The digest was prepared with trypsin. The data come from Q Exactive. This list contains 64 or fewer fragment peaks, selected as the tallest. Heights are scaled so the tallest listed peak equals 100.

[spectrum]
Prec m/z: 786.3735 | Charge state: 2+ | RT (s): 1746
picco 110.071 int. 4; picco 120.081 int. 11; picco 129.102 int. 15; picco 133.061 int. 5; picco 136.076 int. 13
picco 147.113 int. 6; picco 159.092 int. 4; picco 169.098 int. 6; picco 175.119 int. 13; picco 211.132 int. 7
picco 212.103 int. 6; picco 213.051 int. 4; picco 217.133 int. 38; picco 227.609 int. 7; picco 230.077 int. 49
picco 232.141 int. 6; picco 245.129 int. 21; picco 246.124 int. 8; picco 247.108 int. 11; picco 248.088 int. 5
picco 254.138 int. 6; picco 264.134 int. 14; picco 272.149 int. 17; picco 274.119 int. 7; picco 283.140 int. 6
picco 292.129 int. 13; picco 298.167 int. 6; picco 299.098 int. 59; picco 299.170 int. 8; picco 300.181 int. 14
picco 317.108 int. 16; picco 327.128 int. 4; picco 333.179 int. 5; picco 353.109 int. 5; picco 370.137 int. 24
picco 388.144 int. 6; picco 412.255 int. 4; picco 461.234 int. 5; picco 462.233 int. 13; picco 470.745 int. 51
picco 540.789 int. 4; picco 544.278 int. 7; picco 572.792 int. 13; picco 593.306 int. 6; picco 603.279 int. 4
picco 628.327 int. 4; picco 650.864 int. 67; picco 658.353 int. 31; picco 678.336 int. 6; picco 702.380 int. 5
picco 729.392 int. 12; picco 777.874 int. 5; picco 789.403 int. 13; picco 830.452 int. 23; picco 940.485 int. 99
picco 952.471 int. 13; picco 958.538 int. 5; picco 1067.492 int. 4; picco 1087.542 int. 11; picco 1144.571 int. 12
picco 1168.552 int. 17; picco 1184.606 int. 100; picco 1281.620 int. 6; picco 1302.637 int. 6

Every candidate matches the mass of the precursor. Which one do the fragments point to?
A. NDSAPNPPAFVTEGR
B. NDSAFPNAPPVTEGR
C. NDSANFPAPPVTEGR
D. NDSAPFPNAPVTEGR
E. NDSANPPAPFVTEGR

D fits best.

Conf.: confident, 99%
Annotated peaks: y1 +R (175.119), y2 +G (232.141), y4 +TE (462.233), y6 +PV (658.353), y7 +A (729.392), y9 +PN (940.485), y9(2+) (470.745), y10 +F (1087.542), y10(2+) (544.278), y11 +P (1184.606), y12(2+) +A (628.327), b2 +ND (230.077), b3 +S (317.108), b4 +A (388.144), b2-17 (213.051), b3-18 (299.098), b4-18 (370.137), prec-17(2+) (777.874), internal AP (169.098), internal PN (212.103), internal PF-28 (217.133), internal PF (245.129), internal PNA (283.140), Imm-F (120.081)